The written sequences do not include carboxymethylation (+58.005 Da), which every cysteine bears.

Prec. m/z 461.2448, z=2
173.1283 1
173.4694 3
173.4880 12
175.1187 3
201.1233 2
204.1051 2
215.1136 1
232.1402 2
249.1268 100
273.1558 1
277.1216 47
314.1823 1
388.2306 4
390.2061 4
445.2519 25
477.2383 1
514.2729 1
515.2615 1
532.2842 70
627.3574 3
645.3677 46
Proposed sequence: M[+31.9898]LLSGGVGR
Probability: 85%
Mods: dioxidation on M1
Monoisotopic mass: 920.4750 Da
Share of listed intensity explained: 95%
Bond coverage: 6 of 8
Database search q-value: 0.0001
Neutral mass: 920.475 Da
Residues whose order the peaks leave open: M1-L2, G6-V7
Peaks accounted for:
mz,ion
249.1268,a2
532.2842,y6
277.1216,b2
645.3677,y7
445.2519,y5
390.2061,b3
388.2306,y4
627.3574,y7-H2O
175.1187,y1
232.1402,y2
201.1233,internal LS
514.2729,y6-H2O
477.2383,b4
215.1136,y2-NH3
515.2615,y6-NH3
314.1823,y3-NH3
173.1283,internal LS-CO

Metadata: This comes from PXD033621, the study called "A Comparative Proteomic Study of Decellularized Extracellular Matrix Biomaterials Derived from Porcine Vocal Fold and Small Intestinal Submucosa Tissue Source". Organism of origin: Sus scrofa. Conditions of this sample: material: small intestinal submucosa; treatment: decellularized (commercial). The digest was prepared with trypsin. Data were collected on Orbitrap Fusion.